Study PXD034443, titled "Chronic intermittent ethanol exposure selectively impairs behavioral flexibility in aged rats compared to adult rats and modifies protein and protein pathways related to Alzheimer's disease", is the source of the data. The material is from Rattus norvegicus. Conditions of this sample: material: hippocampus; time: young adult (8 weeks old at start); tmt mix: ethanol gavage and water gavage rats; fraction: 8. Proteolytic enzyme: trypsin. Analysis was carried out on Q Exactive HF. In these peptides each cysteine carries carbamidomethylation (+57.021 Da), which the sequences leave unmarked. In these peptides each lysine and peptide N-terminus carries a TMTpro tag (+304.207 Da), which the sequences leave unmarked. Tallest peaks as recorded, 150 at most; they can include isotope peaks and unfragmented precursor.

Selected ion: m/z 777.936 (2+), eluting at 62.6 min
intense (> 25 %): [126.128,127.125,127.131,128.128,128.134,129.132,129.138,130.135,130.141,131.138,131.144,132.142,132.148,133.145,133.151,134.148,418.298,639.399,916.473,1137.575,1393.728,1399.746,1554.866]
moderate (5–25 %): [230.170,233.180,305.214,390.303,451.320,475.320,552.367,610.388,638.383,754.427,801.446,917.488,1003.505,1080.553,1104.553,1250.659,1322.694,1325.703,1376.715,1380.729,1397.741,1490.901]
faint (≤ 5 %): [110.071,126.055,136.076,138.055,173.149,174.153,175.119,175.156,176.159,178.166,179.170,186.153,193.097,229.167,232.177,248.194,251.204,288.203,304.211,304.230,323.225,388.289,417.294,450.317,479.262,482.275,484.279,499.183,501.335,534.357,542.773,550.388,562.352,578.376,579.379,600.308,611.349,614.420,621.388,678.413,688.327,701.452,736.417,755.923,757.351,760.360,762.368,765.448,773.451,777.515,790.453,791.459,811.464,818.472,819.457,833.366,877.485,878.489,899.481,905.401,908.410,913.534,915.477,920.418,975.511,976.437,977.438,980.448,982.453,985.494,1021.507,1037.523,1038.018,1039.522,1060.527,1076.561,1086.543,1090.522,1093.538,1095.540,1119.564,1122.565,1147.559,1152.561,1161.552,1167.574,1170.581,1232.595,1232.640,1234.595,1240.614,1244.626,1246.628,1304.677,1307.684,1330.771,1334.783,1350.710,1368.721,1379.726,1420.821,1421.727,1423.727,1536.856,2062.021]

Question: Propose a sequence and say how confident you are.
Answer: IGYYDSTK
How sure: 0.99

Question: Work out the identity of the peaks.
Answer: {"451.32": "y1", "552.37": "y2", "639.40": "y3", "754.43": "y4", "917.49": "y5", "1080.55": "y6", "1137.58": "y7", "418.30": "b1", "475.32": "b2", "638.38": "b3", "801.45": "b4", "916.47": "b5", "1003.51": "b6", "1104.55": "b7", "534.36": "y2-H2O", "621.39": "y3-H2O", "736.42": "y4-H2O", "899.48": "y5-H2O", "1119.56": "y7-H2O", "985.49": "b6-H2O", "1086.54": "b7-H2O", "390.30": "a1", "610.39": "a3", "773.45": "a4", "975.51": "a6", "1076.56": "a7", "1554.87": "precursor", "499.18": "int. GYYD", "136.08": "imm. Y", "305.21": "tag ion", "126.13": "reporter", "127.13": "reporter", "127.13": "reporter", "128.13": "reporter", "128.13": "reporter", "129.13": "reporter", "129.14": "reporter", "130.14": "reporter", "130.14": "reporter", "131.14": "reporter", "131.14": "reporter", "132.14": "reporter", "132.15": "reporter", "133.15": "reporter", "133.15": "reporter", "134.15": "reporter"}
Apparently also in the isolation window: M[Oxidation]LLSPDQK [z=2] - y2 579.38, b3 678.41, b4 765.45, y4 791.46, y5 878.49